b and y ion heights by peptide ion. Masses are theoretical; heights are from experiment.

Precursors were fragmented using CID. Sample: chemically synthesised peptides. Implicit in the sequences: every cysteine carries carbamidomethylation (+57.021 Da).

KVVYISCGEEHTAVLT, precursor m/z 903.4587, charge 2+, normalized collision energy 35
1) 327.239 : 13 b_3
2) 332.218 : 4 y_3
3) 403.255 : 3 y_4
4) 450.227 : 3 y_8++
5) 454.239 : 1 b_8++
6) 490.302 : 22 b_4
7) 504.303 : 10 y_5
8) 558.753 : 7 y_10++
9) 583.282 : 11 b_10++
10) 602.269 : 13 y_11++
11) 603.386 : 88 b_5
12) 641.362 : 13 y_6
13) 651.811 : 23 b_11++
14) 690.419 : 39 b_6
15) 702.335 : 85 b_12++
16) 737.853 : 329 b_13++
17) 740.343 : 10 y_13++
18) 770.404 : 197 y_7
19) 787.388 : 1000 b_14++
20) 839.411 : 32 y_15++
21) 843.930 : 931 b_15++
22) 850.449 : 37 b_7
23) 907.471 : 3 b_8
24) 956.468 : 29 y_9
25) 1036.513 : 36 b_9
26) 1116.499 : 23 y_10
27) 1165.556 : 29 b_10
28) 1203.531 : 94 y_11
29) 1302.615 : 30 b_11
30) 1316.615 : 29 y_12
31) 1403.662 : 11 b_12
32) 1474.699 : 16 b_13
33) 1479.678 : 29 y_13
34) 1573.768 : 12 b_14
35) 1578.747 : 15 y_14
36) 1677.815 : 14 y_15
37) 1686.852 : 1 b_15

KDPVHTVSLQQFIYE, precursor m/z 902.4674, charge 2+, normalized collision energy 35
1) 311.124 : 45 y_2
2) 341.182 : 6 b_3
3) 389.216 : 20 b_7++
4) 424.208 : 22 y_3
5) 432.732 : 2 b_8++
6) 440.250 : 42 b_4
7) 489.274 : 1 b_9++
8) 553.304 : 16 b_10++
9) 571.276 : 51 y_4
10) 577.309 : 70 b_5
11) 617.333 : 60 b_11++
12) 678.357 : 30 b_6
13) 690.867 : 203 b_12++
14) 699.335 : 67 y_5
15) 732.380 : 13 y_12++
16) 747.409 : 1000 b_13++
17) 777.425 : 249 b_7
18) 780.906 : 65 y_13++
19) 827.393 : 62 y_6
20) 828.941 : 810 b_14++
21) 838.420 : 31 y_14++
22) 864.457 : 51 b_8
23) 940.477 : 14 y_7
24) 977.541 : 115 b_9
25) 1027.510 : 75 y_8
26) 1105.600 : 116 b_10
27) 1126.578 : 22 y_9
28) 1227.626 : 30 y_10
29) 1233.659 : 100 b_11
30) 1364.684 : 77 y_11
31) 1380.727 : 74 b_12
32) 1493.811 : 46 b_13
33) 1560.806 : 98 y_13
34) 1656.874 : 1 b_14
35) 1675.833 : 12 y_14

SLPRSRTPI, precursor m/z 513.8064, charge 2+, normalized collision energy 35
1) 201.123 : 206 b_2
2) 229.155 : 559 y_2
3) 287.171 : 10 y_5++
4) 298.176 : 11 b_3
5) 330.202 : 243 y_3
6) 349.209 : 936 b_6++
7) 365.222 : 12 y_6++
8) 399.733 : 681 b_7++
9) 413.748 : 1000 y_7++
10) 448.259 : 648 b_8++
11) 454.277 : 137 b_4
12) 470.290 : 107 y_8++
13) 486.303 : 107 y_4
14) 541.309 : 42 b_5
15) 573.336 : 364 y_5
16) 697.410 : 232 b_6
17) 729.437 : 15 y_6
18) 826.489 : 78 y_7

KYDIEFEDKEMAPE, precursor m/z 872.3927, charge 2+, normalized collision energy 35
1) 245.113 : 62 y_2
2) 292.166 : 7 b_2
3) 316.150 : 56 y_3
4) 407.193 : 60 b_3
5) 410.181 : 29 y_7++
6) 447.191 : 5 y_4
7) 463.219 : 65 b_7++
8) 520.277 : 58 b_4
9) 548.237 : 16 y_9++
10) 576.233 : 17 y_5
11) 584.780 : 9 b_9++
12) 649.301 : 103 b_10++
13) 649.319 : 103 b_5
14) 669.300 : 40 y_11++
15) 704.328 : 127 y_6
16) 714.821 : 38 b_11++
17) 726.814 : 85 y_12++
18) 750.340 : 306 b_12++
19) 796.388 : 115 b_6
20) 798.866 : 606 b_13++
21) 808.345 : 83 y_13++
22) 819.355 : 67 y_7
23) 925.430 : 93 b_7
24) 948.398 : 68 y_8
25) 1040.457 : 162 b_8
26) 1095.466 : 138 y_9
27) 1168.552 : 66 b_9
28) 1224.509 : 57 y_10
29) 1297.595 : 41 b_10
30) 1337.593 : 52 y_11
31) 1428.635 : 180 b_11
32) 1452.620 : 44 y_12
33) 1499.672 : 1000 b_12
34) 1596.725 : 2 b_13
35) 1615.683 : 39 y_13

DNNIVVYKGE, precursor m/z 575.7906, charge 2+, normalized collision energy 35
1) 205.082 : 43 y_2
2) 230.077 : 86 b_2
3) 298.158 : 2 y_5++
4) 333.177 : 150 y_3
5) 344.120 : 142 b_3
6) 404.234 : 1 y_7++
7) 457.204 : 463 b_4
8) 461.256 : 8 y_8++
9) 473.753 : 6 b_8++
10) 496.240 : 308 y_4
11) 502.264 : 18 b_9++
12) 518.277 : 7 y_9++
13) 556.273 : 192 b_5
14) 595.309 : 370 y_5
15) 655.341 : 156 b_6
16) 694.377 : 1000 y_6
17) 807.461 : 62 y_7
18) 818.404 : 108 b_7
19) 921.504 : 35 y_8
20) 946.499 : 70 b_8
21) 1003.521 : 34 b_9
22) 1035.547 : 1 y_9

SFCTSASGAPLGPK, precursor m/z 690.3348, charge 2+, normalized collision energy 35
1) 235.108 : 29 b_2
2) 244.166 : 28 y_2
3) 301.187 : 134 y_3
4) 320.195 : 2 y_7++
5) 395.138 : 107 b_3
6) 399.229 : 2 y_9++
7) 414.271 : 11 y_4
8) 493.269 : 16 y_11++
9) 496.186 : 77 b_4
10) 511.324 : 838 y_5
11) 573.285 : 865 y_12++
12) 582.361 : 298 y_6
13) 583.218 : 176 b_5
14) 639.382 : 878 y_7
15) 646.819 : 26 y_13++
16) 654.255 : 291 b_6
17) 726.414 : 1000 y_8
18) 741.287 : 229 b_7
19) 797.452 : 530 y_9
20) 798.309 : 281 b_8
21) 869.346 : 410 b_9
22) 884.484 : 404 y_10
23) 966.399 : 6 b_10
24) 985.531 : 409 y_11
25) 1079.483 : 186 b_11
26) 1136.504 : 48 b_12
27) 1145.562 : 75 y_12
28) 1233.557 : 12 b_13

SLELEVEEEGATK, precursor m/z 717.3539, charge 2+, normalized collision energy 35
1) 201.123 : 6 b_2
2) 248.160 : 91 y_2
3) 319.198 : 88 y_3
4) 330.166 : 240 b_3
5) 376.219 : 231 y_4
6) 382.177 : 3 y_7++
7) 431.711 : 4 y_8++
8) 443.250 : 183 b_4
9) 496.233 : 9 y_9++
10) 505.262 : 226 y_5
11) 552.775 : 18 y_10++
12) 572.293 : 375 b_5
13) 617.296 : 305 y_11++
14) 634.304 : 479 y_6
15) 671.361 : 456 b_6
16) 763.347 : 1000 y_7
17) 800.404 : 256 b_7
18) 862.415 : 979 y_8
19) 929.446 : 166 b_8
20) 991.458 : 748 y_9
21) 1058.489 : 252 b_9
22) 1104.542 : 486 y_10
23) 1115.510 : 162 b_10
24) 1186.547 : 207 b_11
25) 1233.584 : 237 y_11
26) 1287.595 : 132 b_12

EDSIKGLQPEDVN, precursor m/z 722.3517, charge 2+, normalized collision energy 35
1) 232.129 : 6 y_2
2) 245.077 : 2 b_2
3) 332.109 : 3 b_3
4) 347.156 : 5 y_3
5) 445.193 : 17 b_4
6) 476.199 : 5 y_4
7) 484.756 : 3 b_9++
8) 549.277 : 2 b_10++
9) 556.801 : 20 y_10++
10) 573.251 : 1000 y_5
11) 573.288 : 1000 b_5
12) 600.317 : 53 y_11++
13) 606.791 : 133 b_11++
14) 630.309 : 11 b_6
15) 656.325 : 401 b_12++
16) 657.830 : 17 y_12++
17) 701.310 : 141 y_6
18) 743.393 : 116 b_7
19) 814.394 : 6 y_7
20) 871.416 : 861 y_8
21) 871.452 : 861 b_8
22) 968.505 : 6 b_9
23) 999.511 : 58 y_9
24) 1097.547 : 44 b_10
25) 1112.595 : 5 y_10
26) 1199.627 : 9 y_11
27) 1212.574 : 54 b_11
28) 1311.643 : 28 b_12